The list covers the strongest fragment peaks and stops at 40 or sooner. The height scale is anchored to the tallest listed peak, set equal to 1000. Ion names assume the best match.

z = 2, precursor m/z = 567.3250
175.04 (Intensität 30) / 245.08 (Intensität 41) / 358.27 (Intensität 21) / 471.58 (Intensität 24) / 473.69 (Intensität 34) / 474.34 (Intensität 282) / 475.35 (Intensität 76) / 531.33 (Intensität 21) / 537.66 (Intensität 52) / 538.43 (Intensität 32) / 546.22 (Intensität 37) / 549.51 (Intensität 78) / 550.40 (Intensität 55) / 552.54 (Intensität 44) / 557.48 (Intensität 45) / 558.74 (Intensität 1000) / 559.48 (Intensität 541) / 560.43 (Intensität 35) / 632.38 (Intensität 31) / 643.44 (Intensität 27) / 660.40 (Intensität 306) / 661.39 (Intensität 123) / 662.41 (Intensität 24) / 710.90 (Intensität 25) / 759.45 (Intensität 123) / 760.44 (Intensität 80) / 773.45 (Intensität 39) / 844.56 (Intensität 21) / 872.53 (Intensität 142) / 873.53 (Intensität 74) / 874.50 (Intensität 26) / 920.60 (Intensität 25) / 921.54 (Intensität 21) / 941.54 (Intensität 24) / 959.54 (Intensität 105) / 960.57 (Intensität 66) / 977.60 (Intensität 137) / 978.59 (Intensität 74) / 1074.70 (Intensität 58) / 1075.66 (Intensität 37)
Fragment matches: y1 = 175.04, y2-NH3 = 245.08, y3-NH3 = 358.27, y4 or b4 = 474.34, b5 = 531.33, prec-H2O(2+) = 558.74, a6 = 632.38, y6 = 660.40, y6 isotope = 661.39, b7 = 759.45, y7 = 773.45, a8 = 844.56, b8 = 872.53, b8 isotope = 873.53, y8 = 920.60, b9-H2O = 941.54, b9 = 959.54, y9 = 977.60, y9 isotope = 978.59
Proposed peptide: RGFIGEVISR 99%
Chemical formula: C50H84N16O14
Monoisotopic mass: 1132.6353 Da
Precursor error: +0.1 ppm
Bond coverage: 8 of 9
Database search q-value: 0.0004
Residues the ladder does not order: E6-V7

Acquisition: Organisms in this study: Streptococcus agalactiae FSL S3-026 and Streptococcus dysgalactiae subsp. equisimilis SK1249. Enzyme: trypsin. MS2 resolution: low (0.5 m/z tolerance).